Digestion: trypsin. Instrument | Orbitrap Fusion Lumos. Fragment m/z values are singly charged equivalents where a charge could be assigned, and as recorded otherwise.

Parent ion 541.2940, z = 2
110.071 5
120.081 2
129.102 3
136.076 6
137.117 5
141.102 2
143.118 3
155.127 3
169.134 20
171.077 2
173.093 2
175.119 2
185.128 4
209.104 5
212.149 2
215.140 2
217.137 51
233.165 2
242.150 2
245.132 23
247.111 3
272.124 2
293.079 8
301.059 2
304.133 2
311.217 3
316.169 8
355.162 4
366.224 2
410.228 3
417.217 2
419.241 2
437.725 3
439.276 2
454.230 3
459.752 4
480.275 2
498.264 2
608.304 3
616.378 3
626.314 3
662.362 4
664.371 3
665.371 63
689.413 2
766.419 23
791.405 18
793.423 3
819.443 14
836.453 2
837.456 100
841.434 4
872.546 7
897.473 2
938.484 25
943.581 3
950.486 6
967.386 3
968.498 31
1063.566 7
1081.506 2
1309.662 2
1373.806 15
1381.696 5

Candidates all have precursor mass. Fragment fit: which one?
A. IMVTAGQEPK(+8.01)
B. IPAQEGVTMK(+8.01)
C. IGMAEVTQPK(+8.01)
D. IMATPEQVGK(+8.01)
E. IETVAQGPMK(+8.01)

Candidate D. b and y ions that find a matching peak: 4 for A, 2 for B, 2 for C, 11 for D and 2 for E.

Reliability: 99%
Fragment annotation: 837.456 y8+ | 665.371 y6+ | 217.137 a2+ | 968.498 y9+ | 245.132 b2+ | 766.419 y7+ | 819.443 y8-H2O+ | 316.169 b3+ | 950.486 y9-H2O+ | 137.117 y1-H2O+ | 355.162 int. PEQ | 454.230 int. PEQV | 410.228 y8-H2O++ | 155.127 y1+ | 311.217 y3+ | 417.217 b4+ | 439.276 y4+ | 212.149 y2+ | 173.093 int. AT | 304.133 int. MAT